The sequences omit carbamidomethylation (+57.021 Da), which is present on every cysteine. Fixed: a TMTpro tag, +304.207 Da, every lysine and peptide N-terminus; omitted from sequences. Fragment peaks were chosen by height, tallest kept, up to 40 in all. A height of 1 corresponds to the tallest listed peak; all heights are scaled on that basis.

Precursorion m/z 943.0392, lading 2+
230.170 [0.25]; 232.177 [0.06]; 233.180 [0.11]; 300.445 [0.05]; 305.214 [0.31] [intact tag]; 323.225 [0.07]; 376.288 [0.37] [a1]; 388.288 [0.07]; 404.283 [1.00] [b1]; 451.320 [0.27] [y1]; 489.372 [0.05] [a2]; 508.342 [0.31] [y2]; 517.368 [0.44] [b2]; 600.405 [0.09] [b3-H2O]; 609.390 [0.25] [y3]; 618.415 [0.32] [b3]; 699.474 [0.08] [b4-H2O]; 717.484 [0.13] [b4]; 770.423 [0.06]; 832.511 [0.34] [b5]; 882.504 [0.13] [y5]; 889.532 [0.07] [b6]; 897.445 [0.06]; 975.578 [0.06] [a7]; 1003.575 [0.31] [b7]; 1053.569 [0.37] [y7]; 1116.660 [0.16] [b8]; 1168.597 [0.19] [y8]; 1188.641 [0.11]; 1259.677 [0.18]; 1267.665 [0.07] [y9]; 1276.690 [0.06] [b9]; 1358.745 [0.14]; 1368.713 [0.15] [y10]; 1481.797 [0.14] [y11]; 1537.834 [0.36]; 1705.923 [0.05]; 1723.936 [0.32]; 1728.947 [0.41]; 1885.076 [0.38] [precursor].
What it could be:
#1 VITVDGNICTGK, 99%
Modified residues: only the fixed ones
Formula: C69[13C]14H143N17[15N]4O25S
Error: +0.1 ppm
Explained intensity: 73%
Cleavages seen: 11 of 11
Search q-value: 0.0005
Protein: NADH dehydrogenase [ubiquinone] 1 alpha subcomplex subunit 10, mitochondrial (NDUFA10, O95299)
Taxon: Homo sapiens
Observed mass: 1884.064 Da
Stretches of unproven order: none

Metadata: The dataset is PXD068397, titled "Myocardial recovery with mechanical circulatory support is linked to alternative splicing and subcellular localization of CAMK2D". Biological source: Homo sapiens. Digestion was done with trypsin. The spectra were recorded on Q Exactive HF-X. Processing: isotope clusters collapsed and converted to charge 1; other peaks left as measured.